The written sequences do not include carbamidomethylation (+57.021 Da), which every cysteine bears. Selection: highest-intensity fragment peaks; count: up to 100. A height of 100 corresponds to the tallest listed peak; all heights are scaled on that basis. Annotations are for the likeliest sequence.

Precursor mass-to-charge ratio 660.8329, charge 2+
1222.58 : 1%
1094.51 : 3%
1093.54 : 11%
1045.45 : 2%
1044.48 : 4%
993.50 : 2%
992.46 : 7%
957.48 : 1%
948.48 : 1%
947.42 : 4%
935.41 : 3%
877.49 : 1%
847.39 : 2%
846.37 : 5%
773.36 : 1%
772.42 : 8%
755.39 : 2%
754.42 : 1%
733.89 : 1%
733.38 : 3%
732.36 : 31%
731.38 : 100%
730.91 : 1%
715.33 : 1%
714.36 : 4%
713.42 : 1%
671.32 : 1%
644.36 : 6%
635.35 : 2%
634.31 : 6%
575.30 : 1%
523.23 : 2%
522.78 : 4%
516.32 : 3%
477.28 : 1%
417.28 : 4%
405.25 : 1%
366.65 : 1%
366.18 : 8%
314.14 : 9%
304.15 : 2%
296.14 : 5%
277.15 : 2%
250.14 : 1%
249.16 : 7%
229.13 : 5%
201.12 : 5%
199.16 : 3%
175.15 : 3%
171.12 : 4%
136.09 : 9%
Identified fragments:
m/z 175.15: y1
m/z 634.31: y5
m/z 731.38: y6
m/z 366.18: y6^2
m/z 846.37: y7
m/z 947.42: y8
m/z 1044.48: y9
m/z 522.78: y9^2
m/z 277.15: b2
m/z 714.36: y6-NH3
m/z 249.16: a2
m/z 136.09: immonium Y
m/z 635.35: y5 iso1
m/z 715.33: y6-NH3 iso1
m/z 732.36: y6 iso1
m/z 847.39: y7 iso1
m/z 948.48: y8 iso1
m/z 1045.45: y9 iso1
Matches:
- IYPTDPPNTFR, 99%
Modified residues: none | Molecular formula: C61H89N15O18 | Theoretical neutral mass: 1319.6510 Da | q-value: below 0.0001 | From protein: Peptidase-like (Tery_1891, Q114C7) | Protein positions: 26-36 | Protein's organism: Trichodesmium erythraeum | Measured neutral mass: 1319.651 Da

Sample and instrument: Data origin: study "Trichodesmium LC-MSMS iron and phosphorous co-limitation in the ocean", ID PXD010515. Sample organism: Trichodesmium erythraeum IMS101. Peptides were generated by digestion with trypsin. Spectrometer: Orbitrap Fusion. The fragment scans are low resolution (about ±0.5 m/z).